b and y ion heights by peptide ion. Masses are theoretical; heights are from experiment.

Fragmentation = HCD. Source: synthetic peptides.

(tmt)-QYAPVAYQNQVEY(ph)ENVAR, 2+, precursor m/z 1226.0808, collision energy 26
175.119=140 = y1,
246.156=90 = y2,
345.224=40 = y3,
358.229=350 = b1,
459.267=120 = y4,
521.292=370 = b2,
588.310=50 = y5,
592.329=999 = b3,
788.450=250 = b5,
831.340=120 = y6,
859.488=140 = b6,
930.420=40 = y15^2,
960.382=80 = y7,
1022.551=110 = b7,
1059.451=50 = y8,
1150.609=90 = b8,
1264.652=30 = b9,
1301.552=80 = y10,
1392.711=50 = b10,
1491.779=60 = b11,
1592.674=60 = y12,
1620.822=40 = b12,
1663.711=80 = y13,
1859.832=180 = y15,
1930.870=50 = y16

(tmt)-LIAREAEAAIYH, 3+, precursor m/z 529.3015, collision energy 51
156.077=999 = y1,
319.140=50 = y2,
342.242=50 = b4^2,
343.254=250 = b1,
406.763=50 = b5^2,
442.282=60 = b6^2,
456.338=230 = b2,
506.803=440 = b7^2,
527.375=140 = b3,
542.322=120 = b8^2,
577.840=20 = b9^2,
683.477=10 = b4,
812.519=10 = b5,
883.556=20 = b6,
1012.599=130 = b7,
1083.636=60 = b8

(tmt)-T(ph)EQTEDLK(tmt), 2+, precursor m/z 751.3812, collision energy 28
376.276=290 = y1,
411.184=330 = b1,
489.360=999 = y2,
540.227=170 = b2,
604.387=200 = y3,
668.285=120 = b3,
834.477=200 = y5,
898.376=70 = b5,
962.536=150 = y6,
1013.403=500 = b6,
1091.578=310 = y7,
1126.487=80 = b7

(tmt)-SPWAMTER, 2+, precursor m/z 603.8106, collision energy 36
175.119=490 = y1,
304.162=30 = y2,
317.202=470 = b1,
405.209=30 = y3,
445.713=50 = y7^2,
536.250=50 = y4,
600.334=230 = b3,
607.287=120 = y5,
671.371=609 = b4,
793.366=130 = y6,
802.412=300 = b5,
890.419=999 = y7,
903.460=150 = b6,
1032.502=200 = b7

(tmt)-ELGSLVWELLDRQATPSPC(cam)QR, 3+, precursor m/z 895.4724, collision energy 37
175.119=360 = y1,
303.178=60 = y2,
359.213=500 = b1,
372.677=30 = y6^2,
463.208=30 = y3,
472.297=190 = b2,
529.318=100 = b3,
560.261=150 = y4,
600.799=999 = y10^2,
616.350=190 = b4,
647.293=40 = y5,
658.312=20 = y11^2,
729.434=400 = b5,
744.346=410 = y6,
771.396=280 = y13^2,
820.964=150 = b12^2,
828.503=669 = b6,
835.918=20 = y14^2,
845.393=170 = y7,
884.993=70 = b13^2,
916.431=150 = y8,
920.512=80 = b14^2,
928.957=60 = y15^2,
971.036=160 = b15^2,
1014.582=150 = b7,
1044.489=160 = y9,
1063.078=130 = b17^2,
1078.549=40 = y18^2,
1107.060=110 = y19^2,
1111.605=40 = b18^2,
1143.625=180 = b8,
1163.602=160 = y20^2,
1200.590=60 = y10,
1255.649=90 = b20^2,
1484.820=60 = b11

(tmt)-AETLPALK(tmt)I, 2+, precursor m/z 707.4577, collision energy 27
301.207=250 = b1,
430.250=400 = b2,
489.360=180 = y2,
531.298=260 = b3,
602.444=80 = y3,
641.910=869 = b8^2,
644.382=999 = b4,
770.534=999 = y5,
812.472=70 = b6,
883.618=100 = y6,
925.556=80 = b7,
984.665=210 = y7,
1113.708=100 = y8

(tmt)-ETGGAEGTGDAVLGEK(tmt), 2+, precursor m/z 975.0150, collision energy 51
359.213=999 = b1,
376.276=350 = y1,
460.260=330 = b2,
505.318=80 = y2,
517.282=360 = b3,
562.340=190 = y3,
574.303=709 = b4,
645.341=380 = b5,
675.424=90 = y4,
774.383=220 = b6,
831.405=120 = b7,
845.529=10 = y6,
932.452=30 = b8,
989.474=20 = b9,
1104.501=210 = b10,
1175.538=10 = b11

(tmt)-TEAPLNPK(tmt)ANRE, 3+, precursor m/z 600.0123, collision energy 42
304.162=40 = y2,
331.218=130 = b1,
418.204=40 = y3,
460.260=529 = b2,
472.280=160 = y6^2,
489.242=90 = y4,
529.301=50 = y7^2,
531.298=999 = b3,
585.843=10 = y8^2,
628.350=90 = b4,
634.370=210 = y9^2,
655.398=50 = b8^2,
669.888=150 = y10^2,
690.916=30 = b9^2,
734.409=60 = y11^2,
741.434=200 = b5,
747.938=60 = b10^2,
846.500=20 = y5,
855.477=170 = b6,
943.552=230 = y6,
1057.595=80 = y7,
1170.679=40 = y8,
1267.732=160 = y9,
1338.769=40 = y10

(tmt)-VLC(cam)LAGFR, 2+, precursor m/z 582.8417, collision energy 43
175.119=999 = y1,
322.187=80 = y2,
329.239=819 = b1,
362.184=260 = y6^2,
379.209=130 = y3,
442.323=639 = b2,
450.246=190 = y4,
563.330=150 = y5,
602.353=959 = b3,
715.437=430 = b4,
723.361=210 = y6,
786.474=240 = b5,
836.445=400 = y7,
843.496=280 = b6

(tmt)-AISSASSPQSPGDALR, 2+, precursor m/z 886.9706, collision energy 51
175.119=749 = y1,
288.203=60 = y2,
301.207=999 = b1,
359.240=450 = y3,
414.291=320 = b2,
474.267=30 = y4,
501.323=250 = b3,
514.262=20 = y10^2,
531.289=10 = y5,
588.355=250 = b4,
628.341=70 = y6,
659.393=150 = b5,
680.329=10 = y14^2,
715.373=20 = y7,
746.425=90 = b6,
833.457=30 = b7,
940.485=20 = y9

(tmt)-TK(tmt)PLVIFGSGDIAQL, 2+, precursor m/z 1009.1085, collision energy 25
260.160=120 = y2,
331.198=50 = y3,
444.282=20 = y4,
616.330=10 = y6,
629.420=90 = b7^2,
657.931=40 = b8^2,
688.476=90 = b2,
701.447=80 = b9^2,
703.362=10 = y7,
729.958=30 = b10^2,
760.384=70 = y8,
787.471=959 = b11^2,
844.013=919 = b12^2,
879.532=999 = b13^2,
898.613=30 = b4,
907.452=70 = y9,
943.561=839 = b14^2,
997.681=130 = b5,
1020.536=30 = y10,
1110.765=120 = b6,
1257.833=90 = b7,
1314.855=30 = b8,
1329.741=20 = y13,
1401.887=20 = b9,
1458.908=10 = b10,
1573.935=40 = b11,
1687.019=30 = b12,
1758.057=40 = b13